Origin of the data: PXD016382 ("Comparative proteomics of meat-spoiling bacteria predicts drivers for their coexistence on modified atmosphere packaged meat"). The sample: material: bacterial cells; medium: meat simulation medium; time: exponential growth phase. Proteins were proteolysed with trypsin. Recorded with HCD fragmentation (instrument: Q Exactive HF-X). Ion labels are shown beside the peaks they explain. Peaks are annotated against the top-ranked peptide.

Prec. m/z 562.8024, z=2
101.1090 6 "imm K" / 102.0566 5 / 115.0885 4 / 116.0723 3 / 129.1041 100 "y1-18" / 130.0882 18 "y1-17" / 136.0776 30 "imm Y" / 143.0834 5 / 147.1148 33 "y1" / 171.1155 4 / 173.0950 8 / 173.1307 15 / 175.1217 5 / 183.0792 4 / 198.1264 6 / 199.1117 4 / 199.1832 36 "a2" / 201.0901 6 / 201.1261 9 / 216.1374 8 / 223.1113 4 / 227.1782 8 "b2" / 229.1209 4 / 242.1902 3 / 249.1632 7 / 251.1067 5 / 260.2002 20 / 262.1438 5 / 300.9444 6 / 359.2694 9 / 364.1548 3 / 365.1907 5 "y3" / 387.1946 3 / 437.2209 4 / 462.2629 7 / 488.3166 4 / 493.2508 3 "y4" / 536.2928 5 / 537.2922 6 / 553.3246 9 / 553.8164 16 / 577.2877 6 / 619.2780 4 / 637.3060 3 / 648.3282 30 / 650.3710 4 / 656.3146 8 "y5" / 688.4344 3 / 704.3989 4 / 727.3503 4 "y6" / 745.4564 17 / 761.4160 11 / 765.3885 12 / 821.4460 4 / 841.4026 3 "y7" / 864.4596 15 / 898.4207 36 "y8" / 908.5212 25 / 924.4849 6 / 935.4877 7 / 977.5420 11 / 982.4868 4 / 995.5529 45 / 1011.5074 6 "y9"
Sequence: LLGNAYQSMK (prob. 0.99)
Mass error: +18.4 ppm
Intensity explained: 42%
Cleavages seen: 8 of 9
Protein: MurR/RpiR family transcriptional regulator (RAK27_02160, A0AAW9K2C0)
Protein's organism: Carnobacterium maltaromaticum
Probable co-eluting peptide: KSYGSLEVLK/2 at m/z 562.33, with 216.1374 b2 | 260.2002 y2 | 359.2694 y3 | 488.3166 y4 | 688.4344 y6 | 745.4564 y7 | 765.3885 b7 | 864.4596 b8 | 908.5212 y8 | 977.5420 b9 | 995.5529 y9